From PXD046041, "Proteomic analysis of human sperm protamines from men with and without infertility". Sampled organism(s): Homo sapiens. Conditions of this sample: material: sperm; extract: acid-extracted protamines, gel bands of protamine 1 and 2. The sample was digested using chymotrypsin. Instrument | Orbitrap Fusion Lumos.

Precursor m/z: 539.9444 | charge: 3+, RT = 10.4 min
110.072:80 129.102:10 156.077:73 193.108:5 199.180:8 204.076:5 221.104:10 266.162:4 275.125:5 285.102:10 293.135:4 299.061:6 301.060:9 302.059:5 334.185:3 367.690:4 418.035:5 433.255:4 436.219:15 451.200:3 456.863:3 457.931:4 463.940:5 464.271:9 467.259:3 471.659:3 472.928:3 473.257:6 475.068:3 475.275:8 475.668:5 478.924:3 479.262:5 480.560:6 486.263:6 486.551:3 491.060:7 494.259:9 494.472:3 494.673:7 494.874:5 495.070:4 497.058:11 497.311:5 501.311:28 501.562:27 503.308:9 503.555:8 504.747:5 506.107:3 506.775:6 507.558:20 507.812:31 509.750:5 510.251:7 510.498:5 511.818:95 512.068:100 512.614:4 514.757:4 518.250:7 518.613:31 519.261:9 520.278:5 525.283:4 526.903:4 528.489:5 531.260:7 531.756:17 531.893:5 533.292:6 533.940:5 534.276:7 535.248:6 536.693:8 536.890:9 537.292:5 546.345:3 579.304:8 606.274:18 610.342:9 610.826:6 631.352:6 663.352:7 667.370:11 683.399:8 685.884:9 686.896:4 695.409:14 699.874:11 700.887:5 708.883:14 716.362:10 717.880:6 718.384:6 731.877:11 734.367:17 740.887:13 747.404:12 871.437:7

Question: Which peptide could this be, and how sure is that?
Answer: HM[+15.9949]IVIHHKGGQAHH
Match confidence: probable, 95%

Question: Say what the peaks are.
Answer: y1 +H (156.077), y2 +H (293.135), y5²⁺ +GQA (275.125), y6 +G (606.274), y7 +K (734.367), y7²⁺ (367.690), y8 +H (871.437), y8²⁺ (436.219), y9²⁺ +H (504.747), y11²⁺ +VI (610.826), y12²⁺ +I (667.370), y13²⁺ +M[+15.9949] (740.887), y13³⁺ (494.259), b2 +HM[+15.9949] (285.102), b5 +IVI (610.342), b6 +H (747.404), b8²⁺ +HK (506.775), b12²⁺ (663.352), b13²⁺ +H (731.877), y13-CH4SO²⁺ (708.883), b2-CH4SO (221.104), b3-CH4SO (334.185), b4-CH4SO (433.255), b5-CH4SO (546.345), b6-CH4SO (683.399), precursor-CH4SO³⁺ (518.613), precursor-H2O³⁺ (533.940), precursor-NH3³⁺ (534.276), imm H (110.072)